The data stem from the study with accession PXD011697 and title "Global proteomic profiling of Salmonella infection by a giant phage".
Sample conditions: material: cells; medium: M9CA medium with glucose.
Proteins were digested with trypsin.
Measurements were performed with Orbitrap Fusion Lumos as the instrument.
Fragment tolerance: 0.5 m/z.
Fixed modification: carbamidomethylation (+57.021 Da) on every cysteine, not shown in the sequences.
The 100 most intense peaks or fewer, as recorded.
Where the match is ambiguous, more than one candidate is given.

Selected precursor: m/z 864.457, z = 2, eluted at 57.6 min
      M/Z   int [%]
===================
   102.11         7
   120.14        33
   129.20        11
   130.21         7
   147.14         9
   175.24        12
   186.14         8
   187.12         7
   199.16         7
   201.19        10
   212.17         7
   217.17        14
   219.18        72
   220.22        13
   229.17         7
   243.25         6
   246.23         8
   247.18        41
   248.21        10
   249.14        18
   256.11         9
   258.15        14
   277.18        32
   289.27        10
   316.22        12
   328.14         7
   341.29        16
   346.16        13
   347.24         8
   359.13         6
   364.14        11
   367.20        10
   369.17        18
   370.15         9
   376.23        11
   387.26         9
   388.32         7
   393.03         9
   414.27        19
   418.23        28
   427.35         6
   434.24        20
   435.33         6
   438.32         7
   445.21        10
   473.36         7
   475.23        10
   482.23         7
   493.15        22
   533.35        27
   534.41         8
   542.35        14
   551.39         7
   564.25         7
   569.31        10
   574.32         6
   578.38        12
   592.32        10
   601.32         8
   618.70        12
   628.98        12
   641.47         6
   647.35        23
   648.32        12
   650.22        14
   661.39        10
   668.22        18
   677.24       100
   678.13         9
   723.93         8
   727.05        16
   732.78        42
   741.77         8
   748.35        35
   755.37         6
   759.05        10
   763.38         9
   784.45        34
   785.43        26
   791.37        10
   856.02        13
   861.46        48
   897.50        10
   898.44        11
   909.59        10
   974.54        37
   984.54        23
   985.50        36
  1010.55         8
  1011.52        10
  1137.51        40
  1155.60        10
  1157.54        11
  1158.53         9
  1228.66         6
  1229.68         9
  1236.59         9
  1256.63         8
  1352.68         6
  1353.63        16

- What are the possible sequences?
  FVEPTGLSIHNVSTAR
Est. probability: 0.99

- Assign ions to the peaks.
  {"175.24": "y1+", "246.23": "y2+", "347.24": "y3+", "434.24": "y4+", "533.35": "y5+", "647.35": "y6+", "784.45": "y7+", "897.50": "y8+", "984.54": "y9+", "1352.68": "y13+", "677.24": "y13++", "247.18": "b2+", "376.23": "b3+", "473.36": "b4+", "574.32": "b5+", "219.18": "a2+", "445.21": "a4+", "435.33": "y4+ isotope", "534.41": "y5+ isotope", "648.32": "y6+ isotope"}

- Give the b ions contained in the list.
  b2, b3, b4 and b5.

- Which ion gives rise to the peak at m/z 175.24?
  Peak at m/z 175.24, assigned y1+: the last residue (R), charge 1+.

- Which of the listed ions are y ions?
  y1, y2, y3, y4, y5, y6, y7, y8, y9 and y13.